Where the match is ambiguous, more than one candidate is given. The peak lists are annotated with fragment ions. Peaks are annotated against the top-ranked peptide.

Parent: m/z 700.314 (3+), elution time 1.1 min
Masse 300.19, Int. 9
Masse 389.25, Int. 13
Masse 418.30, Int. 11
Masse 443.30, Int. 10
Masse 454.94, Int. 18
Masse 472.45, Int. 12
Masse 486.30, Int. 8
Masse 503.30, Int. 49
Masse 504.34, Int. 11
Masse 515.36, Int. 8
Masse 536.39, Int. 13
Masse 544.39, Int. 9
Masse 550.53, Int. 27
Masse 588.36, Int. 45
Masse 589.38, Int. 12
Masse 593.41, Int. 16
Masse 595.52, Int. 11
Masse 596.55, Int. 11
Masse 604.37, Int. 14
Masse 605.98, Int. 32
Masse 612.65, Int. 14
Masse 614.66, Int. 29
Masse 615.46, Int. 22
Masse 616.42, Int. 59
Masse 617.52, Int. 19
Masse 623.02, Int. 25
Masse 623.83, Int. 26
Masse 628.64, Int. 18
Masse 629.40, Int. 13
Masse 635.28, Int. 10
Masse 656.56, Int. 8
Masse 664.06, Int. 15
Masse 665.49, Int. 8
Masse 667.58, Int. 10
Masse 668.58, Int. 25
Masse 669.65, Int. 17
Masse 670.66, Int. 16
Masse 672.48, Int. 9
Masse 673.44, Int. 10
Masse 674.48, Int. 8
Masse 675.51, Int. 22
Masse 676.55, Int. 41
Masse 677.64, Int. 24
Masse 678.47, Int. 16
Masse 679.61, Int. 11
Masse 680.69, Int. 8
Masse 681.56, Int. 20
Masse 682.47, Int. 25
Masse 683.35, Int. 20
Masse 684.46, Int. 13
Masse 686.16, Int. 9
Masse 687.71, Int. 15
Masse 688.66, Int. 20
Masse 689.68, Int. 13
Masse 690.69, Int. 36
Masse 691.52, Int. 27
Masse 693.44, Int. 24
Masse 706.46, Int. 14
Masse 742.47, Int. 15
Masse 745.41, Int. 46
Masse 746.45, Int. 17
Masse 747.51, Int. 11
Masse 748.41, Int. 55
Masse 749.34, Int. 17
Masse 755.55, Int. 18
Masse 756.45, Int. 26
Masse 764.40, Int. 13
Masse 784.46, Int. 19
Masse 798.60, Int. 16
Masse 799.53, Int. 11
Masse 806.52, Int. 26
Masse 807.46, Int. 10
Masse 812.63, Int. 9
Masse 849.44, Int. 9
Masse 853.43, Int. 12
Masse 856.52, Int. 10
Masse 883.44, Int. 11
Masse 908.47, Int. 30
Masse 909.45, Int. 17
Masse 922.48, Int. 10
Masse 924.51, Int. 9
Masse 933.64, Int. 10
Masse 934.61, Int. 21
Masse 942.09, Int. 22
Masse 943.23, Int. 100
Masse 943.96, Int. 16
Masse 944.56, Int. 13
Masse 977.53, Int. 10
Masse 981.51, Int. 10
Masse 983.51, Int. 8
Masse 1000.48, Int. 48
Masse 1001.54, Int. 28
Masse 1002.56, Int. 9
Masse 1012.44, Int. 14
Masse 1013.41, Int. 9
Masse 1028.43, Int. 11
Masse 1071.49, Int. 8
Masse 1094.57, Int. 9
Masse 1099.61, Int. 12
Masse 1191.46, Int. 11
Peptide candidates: no confident match
Neutral mass: 2097.920 Da

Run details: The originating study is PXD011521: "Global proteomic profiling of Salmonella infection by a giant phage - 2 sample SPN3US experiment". The digestion used trypsin. The measurements were made on LTQ Orbitrap Velos. Low-resolution MS/MS; allow 0.5 m/z on fragment masses.